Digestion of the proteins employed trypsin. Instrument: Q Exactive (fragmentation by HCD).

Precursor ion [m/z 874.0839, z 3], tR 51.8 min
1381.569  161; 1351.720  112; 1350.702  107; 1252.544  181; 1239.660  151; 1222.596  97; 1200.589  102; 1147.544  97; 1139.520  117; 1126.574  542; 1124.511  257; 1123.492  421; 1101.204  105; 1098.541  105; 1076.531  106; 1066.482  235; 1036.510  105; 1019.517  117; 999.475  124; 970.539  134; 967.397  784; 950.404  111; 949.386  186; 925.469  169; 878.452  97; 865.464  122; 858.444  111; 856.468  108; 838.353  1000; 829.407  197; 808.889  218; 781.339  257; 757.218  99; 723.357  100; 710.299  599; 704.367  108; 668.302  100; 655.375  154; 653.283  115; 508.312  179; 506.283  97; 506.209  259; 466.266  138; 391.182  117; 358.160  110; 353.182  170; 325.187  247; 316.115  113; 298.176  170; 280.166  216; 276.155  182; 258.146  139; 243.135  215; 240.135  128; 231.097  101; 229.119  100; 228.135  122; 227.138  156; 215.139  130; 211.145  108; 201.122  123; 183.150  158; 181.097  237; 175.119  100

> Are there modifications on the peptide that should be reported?
No modification to report.

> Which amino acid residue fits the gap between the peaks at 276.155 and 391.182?
Subtraction gives 115.027, which matches the residue mass of aspartate (D) (115.027).

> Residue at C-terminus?
Residue: lysine (K).

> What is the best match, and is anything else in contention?
- PTVPIFNLEDIEEGVEGAGFDDEK (0.99)

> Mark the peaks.
  181.097 b2-H2O+
  183.150 int(PI-CO)
  201.122 int(TV)
  211.145 int(PI)
  215.139 int(LE-CO)
  228.135 int(NL)
  229.119 int(DI)
  243.135 int(LE)
  258.146 y2-H2O+
  276.155 y2+
  280.166 b3-H2O+
  298.176 b3+
  316.115 int(EEG)
  358.160 int(LED)
  391.182 y3+
  506.209 y4+
  508.312 b5+
  653.283 y5+
  655.375 b6+
  710.299 y6+
  781.339 y7+
  838.353 y8+
  949.386 y9-H2O+
  967.397 y9+
  1066.482 y10+
  1123.492 y11+
  1126.574 b10+
  1239.660 b11+
  1252.544 y12+
  1350.702 b12-H2O+
  1381.569 y13+

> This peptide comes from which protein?
Cellulose synthase (LOC104245471, A0A1U7YBQ4, Nicotiana sylvestris), residues 693 to 716; number of other genes with the same peptide: 1.

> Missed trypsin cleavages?
No missed sites.